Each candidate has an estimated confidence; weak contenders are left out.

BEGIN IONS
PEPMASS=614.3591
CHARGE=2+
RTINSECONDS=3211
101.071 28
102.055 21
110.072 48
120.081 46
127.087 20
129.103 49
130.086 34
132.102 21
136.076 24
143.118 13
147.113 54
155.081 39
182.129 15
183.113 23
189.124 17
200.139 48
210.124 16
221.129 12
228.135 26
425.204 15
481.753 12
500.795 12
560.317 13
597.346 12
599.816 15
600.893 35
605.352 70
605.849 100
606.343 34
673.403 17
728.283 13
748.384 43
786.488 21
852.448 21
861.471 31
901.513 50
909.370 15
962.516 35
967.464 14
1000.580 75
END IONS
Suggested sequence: QVVDLIRAGEK
P(correct): 0.99
Chemical formula: C53H94N16O17 | Theoretical neutral mass: 1226.6983 Da | Matched intensity: 54% | Backbone bonds with an ion: 6 of 10 | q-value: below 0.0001 | Protein match: Sorting nexin-27 (Snx27, Q3UHD6) | Protein positions: 114-124 | Taxon: Mus musculus | Precursor neutral mass: 1226.704 Da | Residues the ladder does not order: Q1-V2, R7-E10
Peak labels:
101.071,a1+
102.055,Imm-E
129.103,y1-H2O+
130.086,y1-NH3+
147.113,y1+
200.139,a2+
210.124,b2-H2O+
228.135,b2+
425.204,b4-NH3+
500.795,y9++
560.317,y5+
605.352,p-H2O++
605.849,p-NH3++
673.403,y6+
786.488,y7+
901.513,y8+
1000.580,y9+

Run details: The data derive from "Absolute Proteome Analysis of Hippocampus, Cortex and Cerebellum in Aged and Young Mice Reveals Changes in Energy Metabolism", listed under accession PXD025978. Sample: Mus musculus. Conditions of this sample: strain: C57BL/10J; extract: SDS lysate, MED FASP LysC and trypsin digest. Proteins were digested with trypsin. Spectra from Q Exactive HF, fragmentation method HCD.